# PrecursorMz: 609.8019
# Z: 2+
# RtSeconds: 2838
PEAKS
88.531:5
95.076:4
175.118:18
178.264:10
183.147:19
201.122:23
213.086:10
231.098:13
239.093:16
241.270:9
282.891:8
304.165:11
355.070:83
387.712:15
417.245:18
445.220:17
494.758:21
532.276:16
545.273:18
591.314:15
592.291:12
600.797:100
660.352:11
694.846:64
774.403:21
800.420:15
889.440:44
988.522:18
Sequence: ETVDNKDIER
Confidence: 0.99
Modifications: none
Elemental formula: C49H83N15O21
Bonds covered: 8 of 9
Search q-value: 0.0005
Cleavage: one end was not made by the enzyme
Identified fragments: y1 (175.12), int TV (201.12), b2-H2O (213.09), b2 (231.10), y2 (304.17), y6^2 (387.71), y3 (417.25), y7^2 (445.22), y8^2 (494.76), y4 (532.28), y9^2 (545.27), parent-H2O^2 (600.80), y6 (774.40), y7 (889.44), y8 (988.52)

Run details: Sample details: organism: Saccharomyces cerevisiae. Proteins were digested with trypsin. Fragmentation method: HCD.